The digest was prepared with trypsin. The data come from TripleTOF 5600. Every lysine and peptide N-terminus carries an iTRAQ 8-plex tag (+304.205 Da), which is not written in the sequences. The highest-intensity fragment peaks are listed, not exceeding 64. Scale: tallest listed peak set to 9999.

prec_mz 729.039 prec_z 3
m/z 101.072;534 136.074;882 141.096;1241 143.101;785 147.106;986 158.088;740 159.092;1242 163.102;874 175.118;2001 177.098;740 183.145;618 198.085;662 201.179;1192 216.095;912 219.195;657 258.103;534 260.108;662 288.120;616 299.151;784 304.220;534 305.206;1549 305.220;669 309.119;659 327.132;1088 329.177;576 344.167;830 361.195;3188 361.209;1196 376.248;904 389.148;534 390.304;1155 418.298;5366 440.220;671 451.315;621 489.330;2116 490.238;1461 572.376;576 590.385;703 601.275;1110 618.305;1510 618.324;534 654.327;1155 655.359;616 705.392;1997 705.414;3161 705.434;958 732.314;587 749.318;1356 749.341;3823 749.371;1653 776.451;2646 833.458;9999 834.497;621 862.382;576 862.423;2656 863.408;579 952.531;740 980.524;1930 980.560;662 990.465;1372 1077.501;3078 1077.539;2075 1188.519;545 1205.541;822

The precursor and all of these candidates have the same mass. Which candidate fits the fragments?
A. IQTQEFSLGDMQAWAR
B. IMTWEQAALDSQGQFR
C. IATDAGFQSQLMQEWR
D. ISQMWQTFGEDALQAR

Result: C, IATDAGFQSQLMQEWR. Series b and y, matched ions: 2 for A, 2 for B, 15 for C and 3 for D.

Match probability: 99%
Explained peaks: y1 175.118, y2 361.195, y3 490.238, y4 618.305, y5 749.341, y6 862.423, y7 990.465, y8 1077.501, b1 418.298, b2 489.330, b3 590.385, b4 705.414, b5 776.451, b6 833.458, b7 980.524, y2-NH3 344.167, y4-NH3 601.275, y5-NH3 732.314, y9-NH3 1188.519, b3-H2O 572.376, a1 390.304, a7 952.531, int(QS-H2O) 198.085, int(QS) 216.095, int(ATD) 288.120, int(SQL) 329.177, int(MQE) 389.148, imm W 159.092